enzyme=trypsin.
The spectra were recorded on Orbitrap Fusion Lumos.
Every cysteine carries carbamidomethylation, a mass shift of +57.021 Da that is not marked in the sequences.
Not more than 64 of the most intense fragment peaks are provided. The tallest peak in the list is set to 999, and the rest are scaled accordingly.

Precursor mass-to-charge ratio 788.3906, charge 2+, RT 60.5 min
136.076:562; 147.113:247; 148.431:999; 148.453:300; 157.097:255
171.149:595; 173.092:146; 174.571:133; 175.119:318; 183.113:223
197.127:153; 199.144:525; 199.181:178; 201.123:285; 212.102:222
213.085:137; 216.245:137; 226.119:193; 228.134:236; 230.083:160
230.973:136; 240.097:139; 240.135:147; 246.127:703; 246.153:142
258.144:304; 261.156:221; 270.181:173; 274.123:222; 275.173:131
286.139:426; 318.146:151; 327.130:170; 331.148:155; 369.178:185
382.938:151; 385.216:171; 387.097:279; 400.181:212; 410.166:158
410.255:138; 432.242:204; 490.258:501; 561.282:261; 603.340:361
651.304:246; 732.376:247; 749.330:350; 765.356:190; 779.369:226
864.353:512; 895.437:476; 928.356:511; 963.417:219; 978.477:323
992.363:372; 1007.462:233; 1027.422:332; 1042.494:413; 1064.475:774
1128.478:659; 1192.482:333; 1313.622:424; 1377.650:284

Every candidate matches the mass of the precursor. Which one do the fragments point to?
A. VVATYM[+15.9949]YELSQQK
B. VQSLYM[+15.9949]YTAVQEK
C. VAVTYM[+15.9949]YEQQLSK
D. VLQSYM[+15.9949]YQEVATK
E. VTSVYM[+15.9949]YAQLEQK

A, i.e. VVATYM[+15.9949]YELSQQK. b and y ions matched to peaks: 10 for A, 2 for B, 6 for C, 1 for D and 3 for E.

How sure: 0.99
Fragment matches: 136.076 -> imm(Y), 147.113 -> y1, 171.149 -> a2, 199.144 -> b2, 258.144 -> y2-NH3, 270.181 -> b3, 275.173 -> y2, 385.216 -> y3-H2O, 490.258 -> y4, 603.340 -> y5, 732.376 -> y6, 779.369 -> precursor-H2O^2, 895.437 -> y7, 1042.494 -> y8, 1377.650 -> y11